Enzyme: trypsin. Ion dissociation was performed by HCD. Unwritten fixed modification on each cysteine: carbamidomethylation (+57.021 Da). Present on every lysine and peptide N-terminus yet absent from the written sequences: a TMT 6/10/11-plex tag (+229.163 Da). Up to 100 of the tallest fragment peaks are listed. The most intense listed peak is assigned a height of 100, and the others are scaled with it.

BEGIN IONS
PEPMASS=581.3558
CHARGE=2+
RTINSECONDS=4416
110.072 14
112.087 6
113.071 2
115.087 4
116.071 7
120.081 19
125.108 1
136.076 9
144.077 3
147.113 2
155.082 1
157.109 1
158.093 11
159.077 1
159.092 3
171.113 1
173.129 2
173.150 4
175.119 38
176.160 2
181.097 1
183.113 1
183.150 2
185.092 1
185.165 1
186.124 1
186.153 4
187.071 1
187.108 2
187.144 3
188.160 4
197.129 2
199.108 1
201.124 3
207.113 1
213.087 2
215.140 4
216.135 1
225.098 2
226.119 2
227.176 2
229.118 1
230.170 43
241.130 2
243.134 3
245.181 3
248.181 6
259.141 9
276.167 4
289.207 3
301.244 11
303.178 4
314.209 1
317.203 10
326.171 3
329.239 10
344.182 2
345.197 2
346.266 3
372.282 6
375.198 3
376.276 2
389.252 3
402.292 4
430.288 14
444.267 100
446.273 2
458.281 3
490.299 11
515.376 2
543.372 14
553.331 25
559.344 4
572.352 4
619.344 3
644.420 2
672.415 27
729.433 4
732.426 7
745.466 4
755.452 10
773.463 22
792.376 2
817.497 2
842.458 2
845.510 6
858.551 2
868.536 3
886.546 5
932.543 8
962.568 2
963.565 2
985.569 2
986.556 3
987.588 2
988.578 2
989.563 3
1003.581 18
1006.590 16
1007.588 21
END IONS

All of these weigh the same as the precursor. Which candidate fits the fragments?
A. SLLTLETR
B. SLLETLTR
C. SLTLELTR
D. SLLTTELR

The answer is B. Matched fragment ions of the b and y series: 11 for A, 14 for B, 11 for C and 10 for D.

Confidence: 99%
Interpreted peaks:
112.087: imm R-NH3
157.109: y1-H2O+
158.093: y1-NH3+
175.119: y1+
230.170: tag ion
259.141: y2-NH3+
276.167: y2+
289.207: a1+
317.203: b1+
326.171: internal LET-H2O
344.182: internal LET
389.252: y3+
402.292: a2+
430.288: b2+
490.299: y4+
515.376: a3+
543.372: b3+
572.352: precursor-H2O++
619.344: y5+
644.420: a4+
672.415: b4+
732.426: y6+
745.466: a5+
755.452: b5-H2O+
773.463: b5+
845.510: y7+
858.551: a6+
868.536: b6-H2O+
886.546: b6+
987.588: b7+